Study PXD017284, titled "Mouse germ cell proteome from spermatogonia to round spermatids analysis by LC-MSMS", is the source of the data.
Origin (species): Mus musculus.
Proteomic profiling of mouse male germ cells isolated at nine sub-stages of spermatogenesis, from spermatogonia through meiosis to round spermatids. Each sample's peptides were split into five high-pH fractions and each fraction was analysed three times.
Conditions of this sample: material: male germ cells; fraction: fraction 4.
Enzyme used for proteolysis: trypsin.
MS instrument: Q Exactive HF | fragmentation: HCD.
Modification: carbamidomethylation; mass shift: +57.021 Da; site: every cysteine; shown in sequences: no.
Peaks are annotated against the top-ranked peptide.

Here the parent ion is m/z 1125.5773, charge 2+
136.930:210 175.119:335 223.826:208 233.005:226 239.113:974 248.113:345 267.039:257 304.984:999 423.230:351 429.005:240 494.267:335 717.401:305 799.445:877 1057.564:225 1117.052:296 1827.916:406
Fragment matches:
  175.119 y(1)
  239.113 b(2)
  423.230 b(4)
  494.267 b(5)
  799.445 y(7)
  1117.052 precursor-NH3 2+
  1827.916 y(17)
Likeliest peptide: HTALAANTQSQQSIHTTTLAR, probability 0.90
Mods: none | Formula: C93H156N32O33 | Theoretical neutral mass: 2249.1513 Da | Bond coverage: 5 of 20 | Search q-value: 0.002 | Measured neutral mass: 2249.140 Da | Residues whose order the peaks leave open: H1-T2, A3-L4, A6-I14, H15-A20